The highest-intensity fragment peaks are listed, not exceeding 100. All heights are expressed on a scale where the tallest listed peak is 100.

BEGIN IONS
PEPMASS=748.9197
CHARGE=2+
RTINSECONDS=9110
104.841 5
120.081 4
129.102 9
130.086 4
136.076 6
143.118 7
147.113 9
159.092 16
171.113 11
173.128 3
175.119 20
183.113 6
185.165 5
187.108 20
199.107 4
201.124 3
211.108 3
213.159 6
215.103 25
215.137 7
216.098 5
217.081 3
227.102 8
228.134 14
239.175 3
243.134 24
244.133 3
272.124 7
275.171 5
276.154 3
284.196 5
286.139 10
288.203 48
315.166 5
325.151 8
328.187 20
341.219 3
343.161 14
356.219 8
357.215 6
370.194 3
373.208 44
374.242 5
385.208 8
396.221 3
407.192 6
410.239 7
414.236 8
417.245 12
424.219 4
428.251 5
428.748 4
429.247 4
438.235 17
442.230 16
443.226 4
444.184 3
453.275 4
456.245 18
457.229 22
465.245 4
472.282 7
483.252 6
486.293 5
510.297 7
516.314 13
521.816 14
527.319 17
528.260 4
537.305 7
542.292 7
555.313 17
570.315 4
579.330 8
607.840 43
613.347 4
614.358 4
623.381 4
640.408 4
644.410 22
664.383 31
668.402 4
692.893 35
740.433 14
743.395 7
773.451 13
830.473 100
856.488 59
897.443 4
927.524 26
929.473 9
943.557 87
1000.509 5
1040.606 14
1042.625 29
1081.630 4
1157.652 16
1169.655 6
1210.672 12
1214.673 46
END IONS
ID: DVLELAPNATVVGAK
Confidence: confident, 99%
Runners-up: none
Modified residues: none; Chemical formula: C66H113N17O22; Theoretical neutral mass: 1495.8246 Da; Error: +0.2 ppm; Share of listed intensity explained: 19%; Residues the ladder does not order: D1-V2, P7-V11, G13-A14
Labelled peaks:
* 147.113 = y1+
* 275.171 = y3+
* 374.242 = y4+
* 856.488 = y9+
* 428.748 = y9++
* 927.524 = y10+
* 1040.606 = y11+
* 1169.655 = y12+
* 215.103 = b2+
* 328.187 = b3+
* 457.229 = b4+
* 570.315 = b5+
* 129.102 = y1-H2O+
* 130.086 = y1-NH3+
* 201.124 = y2-NH3+
* 357.215 = y4-NH3+
* 187.108 = a2+

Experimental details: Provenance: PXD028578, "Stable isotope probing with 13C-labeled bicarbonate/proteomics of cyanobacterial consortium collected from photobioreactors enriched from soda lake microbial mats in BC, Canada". Sample conditions: organism: cyanobacterial consortium (Candidatus Phormidium alkaliphilum with heterotrophic bacteria); material: cell pellet; treatment: 13C-bicarbonate (2% 13C); setting: stirred photobioreactor, 16:8 h light:dark. The peptides come from proteins digested with trypsin. Which instrument and fragmentation? Q Exactive and HCD.